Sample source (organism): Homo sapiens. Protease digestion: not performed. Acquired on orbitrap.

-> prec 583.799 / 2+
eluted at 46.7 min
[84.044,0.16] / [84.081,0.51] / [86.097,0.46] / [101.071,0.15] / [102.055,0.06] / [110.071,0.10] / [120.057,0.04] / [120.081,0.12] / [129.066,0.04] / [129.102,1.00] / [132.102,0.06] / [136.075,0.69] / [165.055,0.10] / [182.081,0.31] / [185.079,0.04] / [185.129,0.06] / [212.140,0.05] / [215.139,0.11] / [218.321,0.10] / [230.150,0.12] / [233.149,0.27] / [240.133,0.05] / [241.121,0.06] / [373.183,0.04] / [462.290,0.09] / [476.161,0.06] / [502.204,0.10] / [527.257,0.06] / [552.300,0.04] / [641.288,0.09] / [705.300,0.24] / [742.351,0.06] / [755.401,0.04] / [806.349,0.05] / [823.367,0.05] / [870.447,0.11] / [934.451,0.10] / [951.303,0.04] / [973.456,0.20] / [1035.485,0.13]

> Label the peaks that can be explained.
[(84.044, "imm(Q-NH3)"), (84.081, "imm(K-NH3)"), (86.097, "imm(L/I)"), (101.071, "imm(Q)"), (132.102, "y1"), (215.139, "y2-H2O"), (233.149, "y2"), (240.133, "b2-NH3"), (462.290, "y4"), (705.300, "b5"), (742.351, "b6-CH4SO"), (806.349, "b6"), (870.447, "b7-CH4SO"), (934.451, "b7"), (1035.485, "b8")]

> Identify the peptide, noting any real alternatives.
{"KQM(ox)WDTKTL": "almost certain, 99%"}

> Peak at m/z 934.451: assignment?
m/z 934.451 is b7: the first 7 residues (KQMWDTK), charge 1+.

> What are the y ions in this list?
y1, y2 and y4.